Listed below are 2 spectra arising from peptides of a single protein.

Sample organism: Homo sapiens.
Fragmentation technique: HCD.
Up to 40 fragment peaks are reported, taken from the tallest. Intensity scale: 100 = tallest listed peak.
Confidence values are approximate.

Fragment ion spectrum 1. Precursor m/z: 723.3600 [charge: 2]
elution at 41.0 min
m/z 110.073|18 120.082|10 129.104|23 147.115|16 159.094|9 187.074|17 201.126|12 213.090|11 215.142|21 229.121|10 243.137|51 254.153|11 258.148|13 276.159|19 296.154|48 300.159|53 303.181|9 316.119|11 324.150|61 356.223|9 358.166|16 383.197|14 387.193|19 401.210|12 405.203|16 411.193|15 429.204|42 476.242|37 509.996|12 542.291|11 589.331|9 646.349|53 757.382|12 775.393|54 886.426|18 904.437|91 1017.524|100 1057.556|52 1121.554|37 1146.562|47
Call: ADLELEEGLAEEK
Chance of being right: 99%
Marked peaks:
129.104	y1-H2O
147.115	y1
187.074	b2
201.126	int(DL-CO)
215.142	int(LE-CO)
229.121	int(DL)
243.137	int(LE)
258.148	y2-H2O
276.159	y2
300.159	b3
316.119	int(EEG)
356.223	int(LEL)
358.166	int(DLE)
387.193	y3-H2O
401.210	a4
405.203	y3
411.193	b4-H2O
429.204	b4
476.242	y4
542.291	b5
589.331	y5
646.349	y6
757.382	y7-H2O
775.393	y7
886.426	y8-H2O
904.437	y8
1017.524	y9
1146.562	y10

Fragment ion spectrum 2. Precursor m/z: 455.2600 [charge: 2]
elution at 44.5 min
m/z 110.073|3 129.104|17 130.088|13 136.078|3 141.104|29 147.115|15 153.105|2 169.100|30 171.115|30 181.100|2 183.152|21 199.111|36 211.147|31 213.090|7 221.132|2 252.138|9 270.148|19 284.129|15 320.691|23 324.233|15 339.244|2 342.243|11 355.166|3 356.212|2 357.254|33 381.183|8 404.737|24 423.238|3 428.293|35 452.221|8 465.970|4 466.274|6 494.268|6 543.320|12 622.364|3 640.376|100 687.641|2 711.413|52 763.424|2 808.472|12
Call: TPAPDAPLK
Chance of being right: 99%
Marked peaks:
129.104	y1-H2O
130.088	y1-NH3
141.104	int(PA-CO)
147.115	y1
169.100	int(PA)
171.115	a2
181.100	b2-H2O
183.152	int(PL-CO)
199.111	b2
211.147	int(PL)
213.090	int(PD)
252.138	b3-H2O
270.148	b3
284.129	int(APD)
320.691	y6^2+
339.244	y3-H2O
355.166	int(APDA)
356.212	y7^2+
357.254	y3
381.183	int(PAPD)
404.737	y8^2+
428.293	y4
452.221	int(PAPDA)
494.268	int(PDAPL)
543.320	y5
622.364	y6-H2O
640.376	y6
711.413	y7
808.472	y8

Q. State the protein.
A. Calcium/calmodulin-dependent protein kinase type IV (CAMK4, Q16566).

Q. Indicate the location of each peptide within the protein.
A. TPAPDAPLK (174-182), ADLELEEGLAEEK (428-440).

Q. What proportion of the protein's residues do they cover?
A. Covered: 22 of 473 residues = 5%.